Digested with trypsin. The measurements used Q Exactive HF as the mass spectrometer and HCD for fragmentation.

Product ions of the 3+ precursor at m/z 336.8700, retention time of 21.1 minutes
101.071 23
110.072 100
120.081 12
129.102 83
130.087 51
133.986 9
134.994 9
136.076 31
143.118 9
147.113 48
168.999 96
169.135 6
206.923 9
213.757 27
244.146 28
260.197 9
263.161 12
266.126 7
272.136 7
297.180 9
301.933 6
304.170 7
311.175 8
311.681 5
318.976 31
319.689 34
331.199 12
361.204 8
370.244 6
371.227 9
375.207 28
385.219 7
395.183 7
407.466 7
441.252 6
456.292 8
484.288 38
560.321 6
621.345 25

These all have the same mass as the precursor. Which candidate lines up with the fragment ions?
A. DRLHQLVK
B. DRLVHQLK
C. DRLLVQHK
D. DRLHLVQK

Candidate B, DRLVHQLK. How many b and y ions match? 3 for A, 9 for B, 3 for C and 3 for D.

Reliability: 99%
Fragment ions: [(101.07, "imm(Q)"), (110.07, "imm(H)"), (129.10, "y1-H2O+"), (130.09, "y1-NH3+"), (147.11, "y1+"), (260.20, "y2+"), (263.16, "y4++"), (266.13, "HQ internal"), (272.14, "b2+"), (311.18, "b5++"), (370.24, "y3-H2O+"), (371.23, "y3-NH3+"), (375.21, "b6++"), (385.22, "b3+"), (456.29, "a4+"), (484.29, "b4+"), (621.35, "b5+")]